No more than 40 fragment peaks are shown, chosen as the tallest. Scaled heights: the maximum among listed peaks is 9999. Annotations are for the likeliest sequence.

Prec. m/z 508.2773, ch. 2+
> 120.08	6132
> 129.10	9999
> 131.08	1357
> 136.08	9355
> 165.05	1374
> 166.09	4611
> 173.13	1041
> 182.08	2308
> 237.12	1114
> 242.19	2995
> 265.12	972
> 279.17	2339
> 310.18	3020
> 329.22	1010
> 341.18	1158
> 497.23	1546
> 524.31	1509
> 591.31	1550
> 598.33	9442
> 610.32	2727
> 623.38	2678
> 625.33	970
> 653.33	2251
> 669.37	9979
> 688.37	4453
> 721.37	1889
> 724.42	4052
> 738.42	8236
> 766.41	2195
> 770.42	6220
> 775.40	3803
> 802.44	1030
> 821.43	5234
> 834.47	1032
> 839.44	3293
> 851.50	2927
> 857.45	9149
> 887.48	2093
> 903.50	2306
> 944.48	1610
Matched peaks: 182.08 = y1 | 310.18 = y2 | 524.31 = y4 | 623.38 = y5 | 724.42 = y6 | 887.48 = y7 | 834.47 = b8 | 688.37 = b7-H2O | 136.08 = immonium Y
Best hit: GAYTVTIKY
How sure: very strong
PTMs: none
Calculated mass: 1014.5386 Da
Precursor error: +1.4 ppm
Backbone bonds with an ion: 6 of 8
Protein match: Filamin-A (FLNA, P21333)
Location: 1227-1235
Taxon: Homo sapiens
Observed mass: 1014.540 Da
Order not shown by the fragments: G1-A2, T6-I7

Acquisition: Source species: Homo sapiens. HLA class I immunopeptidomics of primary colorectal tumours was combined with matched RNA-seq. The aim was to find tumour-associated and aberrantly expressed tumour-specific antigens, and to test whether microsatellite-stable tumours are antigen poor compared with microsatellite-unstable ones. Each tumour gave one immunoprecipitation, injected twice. No protease was used to prepare these peptides. Note that the instrument was Orbitrap Ascend.